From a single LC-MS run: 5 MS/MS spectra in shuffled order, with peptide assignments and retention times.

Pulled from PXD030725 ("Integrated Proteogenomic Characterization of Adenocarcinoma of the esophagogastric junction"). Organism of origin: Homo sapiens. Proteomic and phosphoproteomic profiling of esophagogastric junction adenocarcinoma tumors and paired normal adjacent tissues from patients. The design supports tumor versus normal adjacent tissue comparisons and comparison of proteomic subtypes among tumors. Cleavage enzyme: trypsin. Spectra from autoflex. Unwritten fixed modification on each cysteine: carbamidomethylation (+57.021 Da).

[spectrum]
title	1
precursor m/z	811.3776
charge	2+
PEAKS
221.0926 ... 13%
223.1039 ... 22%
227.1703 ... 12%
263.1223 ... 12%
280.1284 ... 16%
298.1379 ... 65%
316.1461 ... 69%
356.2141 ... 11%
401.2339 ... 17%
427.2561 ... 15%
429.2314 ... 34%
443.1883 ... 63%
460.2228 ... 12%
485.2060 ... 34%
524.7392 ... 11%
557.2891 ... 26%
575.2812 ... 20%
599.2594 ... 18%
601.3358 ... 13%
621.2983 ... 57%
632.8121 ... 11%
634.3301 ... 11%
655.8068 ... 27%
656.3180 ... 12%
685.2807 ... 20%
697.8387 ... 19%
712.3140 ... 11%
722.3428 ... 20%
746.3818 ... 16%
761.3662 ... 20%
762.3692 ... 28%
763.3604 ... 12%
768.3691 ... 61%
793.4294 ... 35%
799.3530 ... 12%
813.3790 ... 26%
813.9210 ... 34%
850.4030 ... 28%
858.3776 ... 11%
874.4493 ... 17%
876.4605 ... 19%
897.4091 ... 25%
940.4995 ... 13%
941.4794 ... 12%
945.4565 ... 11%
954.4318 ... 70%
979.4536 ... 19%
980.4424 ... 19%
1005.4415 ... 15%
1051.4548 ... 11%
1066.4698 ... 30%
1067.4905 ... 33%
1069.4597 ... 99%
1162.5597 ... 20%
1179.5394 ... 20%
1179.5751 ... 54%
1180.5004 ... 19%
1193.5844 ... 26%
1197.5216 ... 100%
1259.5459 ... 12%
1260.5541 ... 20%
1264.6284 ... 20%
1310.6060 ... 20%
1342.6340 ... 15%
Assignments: y2 223.1039; y3 280.1284; y4 443.1883; b10-H2O 2+ 524.7392; b5 575.2812; b6 722.3428; b7-H2O 761.3662; b8 850.4030; b9 979.4536; b10 1066.4698; b11-NH3 1162.5597; b11 1179.5751; y12 1259.5459; b12 1342.6340
Possible peptides:
  SFKPDFGAESIYGGF	firm, 99%
tR = 69.5 min

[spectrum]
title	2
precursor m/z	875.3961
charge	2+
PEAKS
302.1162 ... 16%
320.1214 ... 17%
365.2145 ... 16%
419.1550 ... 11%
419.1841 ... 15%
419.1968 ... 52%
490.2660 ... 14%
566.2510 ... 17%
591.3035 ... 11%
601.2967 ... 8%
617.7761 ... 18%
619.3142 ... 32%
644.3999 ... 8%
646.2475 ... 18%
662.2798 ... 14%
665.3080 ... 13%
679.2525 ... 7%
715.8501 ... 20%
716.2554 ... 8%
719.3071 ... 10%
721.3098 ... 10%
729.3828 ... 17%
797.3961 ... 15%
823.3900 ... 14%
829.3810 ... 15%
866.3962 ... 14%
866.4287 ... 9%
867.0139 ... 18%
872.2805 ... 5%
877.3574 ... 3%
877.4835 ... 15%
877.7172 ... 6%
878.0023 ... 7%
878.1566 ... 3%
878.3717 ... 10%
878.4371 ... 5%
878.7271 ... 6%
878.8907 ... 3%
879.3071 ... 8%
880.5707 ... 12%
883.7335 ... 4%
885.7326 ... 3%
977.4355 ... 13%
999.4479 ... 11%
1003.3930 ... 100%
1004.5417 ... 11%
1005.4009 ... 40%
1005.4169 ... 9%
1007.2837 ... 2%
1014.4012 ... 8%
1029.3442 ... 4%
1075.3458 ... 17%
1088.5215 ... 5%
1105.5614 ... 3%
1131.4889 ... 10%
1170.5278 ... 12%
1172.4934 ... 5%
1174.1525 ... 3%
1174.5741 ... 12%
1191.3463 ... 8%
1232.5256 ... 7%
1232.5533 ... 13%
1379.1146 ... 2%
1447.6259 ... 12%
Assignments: b3-H2O 302.1162; b3 320.1214; y3 419.1841; b4 419.1968; y9 2+ 566.2510; b6-H2O 601.2967; b6 619.3142; y5 662.2798; y12 2+ 715.8501; b7-H2O 729.3828; parent-H2O 2+ 866.3962; y8 1003.3930; b10 1088.5215; y9 1131.4889; y10 1232.5256
Possible peptides:
  TSMVVTKPEDNEDER	firm, 99%
tR = 14.3 min

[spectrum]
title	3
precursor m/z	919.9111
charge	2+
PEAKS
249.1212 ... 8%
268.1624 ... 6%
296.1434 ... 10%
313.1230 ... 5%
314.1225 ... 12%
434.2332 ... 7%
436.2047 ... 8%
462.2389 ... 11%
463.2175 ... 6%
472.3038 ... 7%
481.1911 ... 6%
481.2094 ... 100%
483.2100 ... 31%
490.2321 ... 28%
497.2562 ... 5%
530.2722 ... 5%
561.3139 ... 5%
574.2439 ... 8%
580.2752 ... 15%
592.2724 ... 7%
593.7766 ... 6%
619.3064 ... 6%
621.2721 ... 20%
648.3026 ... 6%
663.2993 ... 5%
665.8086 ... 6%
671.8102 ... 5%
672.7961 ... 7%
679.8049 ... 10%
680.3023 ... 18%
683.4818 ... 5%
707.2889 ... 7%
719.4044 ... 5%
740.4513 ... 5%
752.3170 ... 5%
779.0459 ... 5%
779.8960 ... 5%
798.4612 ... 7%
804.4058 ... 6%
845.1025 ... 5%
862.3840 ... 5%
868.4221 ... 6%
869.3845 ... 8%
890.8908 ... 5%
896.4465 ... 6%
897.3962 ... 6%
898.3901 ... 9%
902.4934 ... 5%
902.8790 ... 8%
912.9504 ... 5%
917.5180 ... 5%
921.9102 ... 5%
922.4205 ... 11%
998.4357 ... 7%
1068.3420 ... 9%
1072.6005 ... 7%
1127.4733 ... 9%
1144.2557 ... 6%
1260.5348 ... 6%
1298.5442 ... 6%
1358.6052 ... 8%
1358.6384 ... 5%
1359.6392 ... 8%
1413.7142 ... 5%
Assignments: y2 313.1230; a4 462.2389; y4 481.2094; b4 490.2321; y5 580.2752; b5 621.2721; a7 869.3845; b7 897.3962; b8 998.4357; b9-H2O 1127.4733; b11 1358.6052
Possible peptides:
  M[Oxidation]TQIMFETFNVPAMY	good, 95%
tR = 84.4 min

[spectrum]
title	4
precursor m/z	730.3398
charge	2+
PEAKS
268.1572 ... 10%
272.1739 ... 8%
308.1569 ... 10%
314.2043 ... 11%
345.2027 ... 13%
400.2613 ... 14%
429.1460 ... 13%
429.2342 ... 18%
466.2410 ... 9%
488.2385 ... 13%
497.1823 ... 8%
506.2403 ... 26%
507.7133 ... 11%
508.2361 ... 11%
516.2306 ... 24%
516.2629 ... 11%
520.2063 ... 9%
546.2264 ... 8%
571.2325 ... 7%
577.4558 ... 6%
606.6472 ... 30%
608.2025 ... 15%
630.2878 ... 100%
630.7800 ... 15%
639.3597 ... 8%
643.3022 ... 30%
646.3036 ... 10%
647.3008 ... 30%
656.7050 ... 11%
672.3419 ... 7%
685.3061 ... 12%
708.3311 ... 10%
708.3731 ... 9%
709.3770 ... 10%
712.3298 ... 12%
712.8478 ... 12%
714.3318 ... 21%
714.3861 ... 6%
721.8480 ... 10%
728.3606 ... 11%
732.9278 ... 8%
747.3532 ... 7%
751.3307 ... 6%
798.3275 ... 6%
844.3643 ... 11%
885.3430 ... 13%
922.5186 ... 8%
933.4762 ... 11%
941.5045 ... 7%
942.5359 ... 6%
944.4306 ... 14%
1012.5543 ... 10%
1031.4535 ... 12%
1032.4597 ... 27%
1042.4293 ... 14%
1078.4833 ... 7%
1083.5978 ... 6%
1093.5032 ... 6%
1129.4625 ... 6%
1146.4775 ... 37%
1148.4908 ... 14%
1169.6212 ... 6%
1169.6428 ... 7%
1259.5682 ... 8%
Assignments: b3 314.2043; b4 429.2342; y4 506.2403; y9-NH3 2+ 507.7133; y9 2+ 516.2306; b5 516.2629; y11 2+ 630.2878; y5 643.3022; y6 714.3318; b7-H2O 728.3606; y8 944.4306; y9 1031.4535; y10-NH3 1129.4625; y10 1146.4775; y11 1259.5682
Possible peptides:
  TVIDSTEAHCQAK	firm, 99%
tR = 9.7 min

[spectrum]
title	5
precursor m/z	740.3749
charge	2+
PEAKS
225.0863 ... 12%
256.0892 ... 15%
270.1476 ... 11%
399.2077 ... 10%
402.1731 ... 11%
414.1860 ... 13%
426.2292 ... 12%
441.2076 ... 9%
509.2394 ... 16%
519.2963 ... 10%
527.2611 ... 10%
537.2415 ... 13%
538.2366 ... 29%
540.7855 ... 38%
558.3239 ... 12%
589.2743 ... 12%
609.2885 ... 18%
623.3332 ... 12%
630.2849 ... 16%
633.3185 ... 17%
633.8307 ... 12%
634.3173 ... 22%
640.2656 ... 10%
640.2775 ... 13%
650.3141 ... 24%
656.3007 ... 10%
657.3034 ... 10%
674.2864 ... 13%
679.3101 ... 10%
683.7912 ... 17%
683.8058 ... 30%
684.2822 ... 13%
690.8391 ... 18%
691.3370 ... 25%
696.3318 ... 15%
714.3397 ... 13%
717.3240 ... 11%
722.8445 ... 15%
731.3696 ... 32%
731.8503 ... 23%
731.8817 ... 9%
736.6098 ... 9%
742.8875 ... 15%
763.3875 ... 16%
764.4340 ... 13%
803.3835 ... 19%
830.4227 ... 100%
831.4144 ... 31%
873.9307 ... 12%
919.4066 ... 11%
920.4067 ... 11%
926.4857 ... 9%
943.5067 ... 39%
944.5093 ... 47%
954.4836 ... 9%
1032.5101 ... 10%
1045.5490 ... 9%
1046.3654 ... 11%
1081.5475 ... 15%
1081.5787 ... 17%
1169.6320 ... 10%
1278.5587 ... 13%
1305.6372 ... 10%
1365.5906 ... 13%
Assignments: y3 426.2292; b5 537.2415; y8 2+ 540.7855; y4 589.2743; y10 2+ 633.8307; b6 650.3141; y11 2+ 690.8391; y11 2+ isotope 691.3370; parent-H2O 2+ 731.3696; parent-NH3 2+ 731.8503; y6 830.4227; y7-NH3 926.4857; y7 943.5067; b11 1305.6372
Possible peptides:
  VNDAHLLQYNHR	firm, 99%
tR = 26.0 min